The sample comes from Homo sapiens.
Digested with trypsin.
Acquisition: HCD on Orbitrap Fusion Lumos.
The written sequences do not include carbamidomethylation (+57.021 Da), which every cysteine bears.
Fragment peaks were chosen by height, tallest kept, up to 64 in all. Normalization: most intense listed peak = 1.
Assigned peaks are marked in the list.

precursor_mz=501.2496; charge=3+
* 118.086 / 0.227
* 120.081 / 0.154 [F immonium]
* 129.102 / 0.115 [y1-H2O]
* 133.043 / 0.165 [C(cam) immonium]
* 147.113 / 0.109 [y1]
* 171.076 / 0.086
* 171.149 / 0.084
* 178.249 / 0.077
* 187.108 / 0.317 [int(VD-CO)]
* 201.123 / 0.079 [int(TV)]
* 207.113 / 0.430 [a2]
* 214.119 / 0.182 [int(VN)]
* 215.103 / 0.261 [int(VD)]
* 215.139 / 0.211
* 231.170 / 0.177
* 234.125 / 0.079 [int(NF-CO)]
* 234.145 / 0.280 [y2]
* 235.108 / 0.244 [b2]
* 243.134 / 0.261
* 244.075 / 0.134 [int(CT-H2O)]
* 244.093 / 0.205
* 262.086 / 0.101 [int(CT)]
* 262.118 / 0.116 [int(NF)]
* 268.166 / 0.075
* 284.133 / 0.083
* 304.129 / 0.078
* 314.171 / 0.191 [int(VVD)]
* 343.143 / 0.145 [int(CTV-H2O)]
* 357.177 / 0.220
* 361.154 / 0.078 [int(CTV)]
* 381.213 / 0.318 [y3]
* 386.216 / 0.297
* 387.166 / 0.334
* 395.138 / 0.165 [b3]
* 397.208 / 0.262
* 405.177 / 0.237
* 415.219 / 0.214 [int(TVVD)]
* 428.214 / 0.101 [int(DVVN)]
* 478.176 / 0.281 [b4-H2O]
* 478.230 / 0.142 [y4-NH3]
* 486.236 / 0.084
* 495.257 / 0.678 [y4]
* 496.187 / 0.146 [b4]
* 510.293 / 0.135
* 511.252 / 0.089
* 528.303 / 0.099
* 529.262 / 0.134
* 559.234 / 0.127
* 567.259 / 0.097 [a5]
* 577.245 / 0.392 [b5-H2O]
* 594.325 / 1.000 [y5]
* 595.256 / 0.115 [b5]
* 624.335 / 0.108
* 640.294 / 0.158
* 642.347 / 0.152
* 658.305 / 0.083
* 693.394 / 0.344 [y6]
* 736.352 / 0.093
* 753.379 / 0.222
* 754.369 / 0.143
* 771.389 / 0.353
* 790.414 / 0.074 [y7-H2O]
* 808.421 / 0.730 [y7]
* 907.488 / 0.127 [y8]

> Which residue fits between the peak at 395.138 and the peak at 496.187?
Here the gap is 101.049, a match for threonine (T) with its residue mass of 101.048.

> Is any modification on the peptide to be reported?
Nope.

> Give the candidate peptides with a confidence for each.
SFCTVVDVVNFSK
Assignment confidence: very strong
Also possible: none

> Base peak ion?
m/z 594.325: y5, the last 5 residues (VNFSK), charge 1+.

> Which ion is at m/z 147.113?
m/z: 147.113 | Ion: y1 | Description: the last residue (K), charge 1+